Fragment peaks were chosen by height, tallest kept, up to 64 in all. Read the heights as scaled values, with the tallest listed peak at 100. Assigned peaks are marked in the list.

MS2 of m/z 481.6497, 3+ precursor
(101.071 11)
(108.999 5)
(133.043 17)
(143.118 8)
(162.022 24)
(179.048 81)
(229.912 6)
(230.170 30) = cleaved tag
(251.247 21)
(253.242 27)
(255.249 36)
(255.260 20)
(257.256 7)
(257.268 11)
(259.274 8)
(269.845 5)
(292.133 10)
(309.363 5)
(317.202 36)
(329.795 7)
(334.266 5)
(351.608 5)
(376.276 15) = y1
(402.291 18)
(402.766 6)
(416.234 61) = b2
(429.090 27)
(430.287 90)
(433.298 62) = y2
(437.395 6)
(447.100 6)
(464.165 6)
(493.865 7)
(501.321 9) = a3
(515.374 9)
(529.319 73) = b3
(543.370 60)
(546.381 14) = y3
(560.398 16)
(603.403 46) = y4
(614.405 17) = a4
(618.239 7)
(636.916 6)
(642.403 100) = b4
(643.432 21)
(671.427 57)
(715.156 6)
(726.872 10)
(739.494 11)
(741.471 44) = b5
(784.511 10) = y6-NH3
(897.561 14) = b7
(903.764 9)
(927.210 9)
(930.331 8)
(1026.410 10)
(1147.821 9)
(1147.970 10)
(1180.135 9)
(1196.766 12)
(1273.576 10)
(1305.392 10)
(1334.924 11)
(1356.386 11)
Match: (+229.16)-ADILVVGIGK(+229.16)
Est. probability: 0.99
Precursor mass error: -0.1 ppm
Share of listed intensity explained: 37%
Precursor neutral mass: 1441.927 Da
Order not fixed by the main ion series: A1-D2

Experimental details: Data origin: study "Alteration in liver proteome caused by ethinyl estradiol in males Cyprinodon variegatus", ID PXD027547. The sample material stems from Cyprinodon variegatus. The sample: run type: fraction series; material: liver; sex: male; TMT mix: 5 ethinyl estradiol 100 ng/L pools and 5 solvent control (DMSO) pools; time: 7 days exposure. Peptides were produced with trypsin as the protease. Data were collected on LTQ Orbitrap Elite.